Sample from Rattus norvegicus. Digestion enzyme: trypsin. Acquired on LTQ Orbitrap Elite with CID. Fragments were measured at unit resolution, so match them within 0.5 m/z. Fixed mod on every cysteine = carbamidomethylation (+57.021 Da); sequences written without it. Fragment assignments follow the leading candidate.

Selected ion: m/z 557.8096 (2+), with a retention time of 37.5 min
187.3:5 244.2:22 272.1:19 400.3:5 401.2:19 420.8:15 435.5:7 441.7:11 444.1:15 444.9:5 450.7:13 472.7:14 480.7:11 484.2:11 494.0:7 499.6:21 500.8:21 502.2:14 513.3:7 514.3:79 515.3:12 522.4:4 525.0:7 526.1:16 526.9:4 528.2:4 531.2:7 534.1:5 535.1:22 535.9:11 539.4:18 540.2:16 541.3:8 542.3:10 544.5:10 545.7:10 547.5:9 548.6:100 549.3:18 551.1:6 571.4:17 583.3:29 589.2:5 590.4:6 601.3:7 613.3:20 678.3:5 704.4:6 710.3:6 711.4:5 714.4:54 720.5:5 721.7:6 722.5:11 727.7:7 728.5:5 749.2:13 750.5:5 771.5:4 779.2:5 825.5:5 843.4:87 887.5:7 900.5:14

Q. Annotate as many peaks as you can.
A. 187.3 [a2] | 272.1 [y2] | 401.2 [b4] | 450.7 [y8++] | 514.3 [b5] | 515.3 [b5 M+1] | 548.6 [prec-H2O++] | 583.3 [y5-H2O] | 601.3 [y5] | 710.3 [b7-H2O] | 714.4 [y6] | 825.5 [b8-H2O] | 843.4 [b8] | 900.5 [y8]

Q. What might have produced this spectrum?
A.
1. LTADLTLDPR: 0.98

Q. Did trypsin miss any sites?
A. No, none.

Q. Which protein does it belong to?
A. RING finger protein 39 (Rnf39, Q920M2), residues 158 to 167.

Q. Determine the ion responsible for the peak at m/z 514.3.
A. The peak at m/z 514.3 belongs to b5, i.e. the first 5 residues (LTADL), charge 1+.

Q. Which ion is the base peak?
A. The ion prec-H2O++ accounts for m/z 548.6: the whole peptide after loss of water.